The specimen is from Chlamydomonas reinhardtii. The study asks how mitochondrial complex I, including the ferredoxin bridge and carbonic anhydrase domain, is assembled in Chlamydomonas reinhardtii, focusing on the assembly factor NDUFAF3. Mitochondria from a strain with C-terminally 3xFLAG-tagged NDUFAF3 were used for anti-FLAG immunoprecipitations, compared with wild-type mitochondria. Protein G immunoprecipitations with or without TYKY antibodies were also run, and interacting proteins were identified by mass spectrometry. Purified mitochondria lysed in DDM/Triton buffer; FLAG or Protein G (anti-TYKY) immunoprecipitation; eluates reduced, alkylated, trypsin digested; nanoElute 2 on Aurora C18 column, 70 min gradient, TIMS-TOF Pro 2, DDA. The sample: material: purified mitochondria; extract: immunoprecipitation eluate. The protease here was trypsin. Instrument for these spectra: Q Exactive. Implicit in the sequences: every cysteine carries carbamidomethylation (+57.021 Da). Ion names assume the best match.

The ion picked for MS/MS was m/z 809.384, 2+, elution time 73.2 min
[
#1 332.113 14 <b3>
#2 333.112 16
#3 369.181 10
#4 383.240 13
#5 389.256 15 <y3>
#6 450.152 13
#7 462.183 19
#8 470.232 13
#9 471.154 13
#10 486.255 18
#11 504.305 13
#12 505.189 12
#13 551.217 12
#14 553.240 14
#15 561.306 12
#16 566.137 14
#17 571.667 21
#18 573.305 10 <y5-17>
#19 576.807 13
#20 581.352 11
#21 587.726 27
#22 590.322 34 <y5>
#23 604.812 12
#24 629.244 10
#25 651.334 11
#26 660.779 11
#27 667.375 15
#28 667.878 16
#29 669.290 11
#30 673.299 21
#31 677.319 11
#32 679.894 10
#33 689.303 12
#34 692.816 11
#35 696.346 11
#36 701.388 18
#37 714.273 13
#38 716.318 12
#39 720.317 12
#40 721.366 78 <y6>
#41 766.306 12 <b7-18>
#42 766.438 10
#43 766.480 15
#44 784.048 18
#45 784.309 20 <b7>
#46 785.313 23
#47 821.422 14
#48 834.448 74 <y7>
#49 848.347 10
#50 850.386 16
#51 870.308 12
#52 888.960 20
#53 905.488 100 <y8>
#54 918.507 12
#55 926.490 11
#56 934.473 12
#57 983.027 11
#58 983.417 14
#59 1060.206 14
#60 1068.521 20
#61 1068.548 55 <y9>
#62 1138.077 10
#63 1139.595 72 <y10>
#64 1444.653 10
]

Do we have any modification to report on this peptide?
No reportable modification.

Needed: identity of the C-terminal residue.
Arginine (R).

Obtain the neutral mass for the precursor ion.
Multiplying (m/z − 1.00728) by 2 gives a neutral mass of 1616.753 Da.

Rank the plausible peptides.
SEDFAYAIMSNLTR (very high, 99%)

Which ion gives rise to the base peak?
The peak at m/z 905.488 is assigned to y8, which represents the last 8 residues (AIMSNLTR), charge 1+.

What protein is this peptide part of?
mitochondrial processing peptidase (CHLRE_12g523850v5, A8J5P7), residues 380 to 393.

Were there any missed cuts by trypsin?
No.